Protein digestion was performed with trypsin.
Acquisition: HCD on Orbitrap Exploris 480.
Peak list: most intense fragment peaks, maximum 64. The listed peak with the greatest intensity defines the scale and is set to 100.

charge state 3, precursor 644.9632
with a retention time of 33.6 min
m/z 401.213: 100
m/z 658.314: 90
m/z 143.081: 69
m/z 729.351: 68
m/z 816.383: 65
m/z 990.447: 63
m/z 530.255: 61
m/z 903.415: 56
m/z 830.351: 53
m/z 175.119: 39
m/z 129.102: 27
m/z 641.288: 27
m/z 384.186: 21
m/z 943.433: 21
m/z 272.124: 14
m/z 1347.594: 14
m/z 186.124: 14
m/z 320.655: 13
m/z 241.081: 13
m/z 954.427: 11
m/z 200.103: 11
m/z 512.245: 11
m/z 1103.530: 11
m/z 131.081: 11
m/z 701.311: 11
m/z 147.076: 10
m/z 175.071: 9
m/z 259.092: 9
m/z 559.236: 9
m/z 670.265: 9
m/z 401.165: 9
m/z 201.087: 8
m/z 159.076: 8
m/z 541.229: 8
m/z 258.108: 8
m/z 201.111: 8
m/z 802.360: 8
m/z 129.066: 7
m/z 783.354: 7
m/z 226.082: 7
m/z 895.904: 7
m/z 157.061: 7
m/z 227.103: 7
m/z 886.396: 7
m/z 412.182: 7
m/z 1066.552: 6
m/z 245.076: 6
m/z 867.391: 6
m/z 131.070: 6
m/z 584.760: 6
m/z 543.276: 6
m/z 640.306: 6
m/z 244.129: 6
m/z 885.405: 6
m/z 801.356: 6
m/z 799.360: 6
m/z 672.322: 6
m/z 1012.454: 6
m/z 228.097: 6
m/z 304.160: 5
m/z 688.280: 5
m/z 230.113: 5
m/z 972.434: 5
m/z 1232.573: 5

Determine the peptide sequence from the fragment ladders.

Precursor: m/z 644.9632; charge: 3+; neutral mass: 1931.868 Da.

y series | from C-terminus | start H2O + H+ (19.018):
y1 175.119: +156.101 = R
y2 304.160: +129.041 = E
y3 401.213: +97.053 = P
y4 530.255: +129.042 = E
y5 658.314: +128.059 = Q
y6 729.351: +71.037 = A
y7 816.383: +87.032 = S
y8 903.415: +87.032 = S
y9 990.447: +87.032 = S
y10 1103.530: +113.083 = L/I
y11 1232.573: +129.043 = E
y12 1347.594: +115.021 = D
Interval from the last y ion to the full peptide (MH+): 585.28 = a gap that this step does not resolve

b ladder as read from the N-terminus, with a proton (1.007) as the base:
b2 143.081: +142.074 = tentatively A + A
b3 272.124: +129.043 = E
b4 401.165: +129.041 = E
b? 701.311: +300.146 = a gap that this step does not resolve
b? 830.351: +129.040 = E
b? 943.433: +113.082 = L/I

Across the two ladders, b 401.165 to the complement of y 1347.594: 185.12 = possibly G + K (order not shown)

Sequence with mass gaps: [gap 142.074]EE[gap 185.12]DELSSSAQEPER. Mass does not tell L from I, so L stands for either.

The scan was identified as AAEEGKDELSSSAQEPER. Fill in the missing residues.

The gap of 142.074 is AA, calculated 142.074.
The gap of 185.12 is GK, calculated 185.116.
Total: 1931.871 Da calculated, 1931.868 Da from the precursor.

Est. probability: 0.99
Peak assignments:
ion	m/z
int(SA-CO)	131.081
b2	143.081
int(SS-CO)	147.076
int(SS-H2O)	157.061
int(SA)	159.076
int(SS)	175.071
y1	175.119
int(GK)	186.124
int(AQ)	200.103
int(AE)	201.087
y3 2+	201.111
int(EP)	227.103
int(QE-CO)	230.113
int(EE-H2O)	241.081
a3	244.129
int(DE)	245.076
int(QE)	258.108
int(EE)	259.092
b3	272.124
y2	304.160
y5-H2O 2+	320.655
y3-NH3	384.186
b4	401.165
y3	401.213
y4-H2O	512.245
y4	530.255
y5-H2O	640.306
y5-NH3	641.288
y5	658.314
b7	701.311
y6	729.351
y7-NH3	799.360
a8	802.360
y7	816.383
b8	830.351
y8-H2O	885.405
y8-NH3	886.396
y16 2+	895.904
y8	903.415
b9	943.433
y9-H2O	972.434
y9	990.447
b10-H2O	1012.454
y10	1103.530
y11	1232.573
y12	1347.594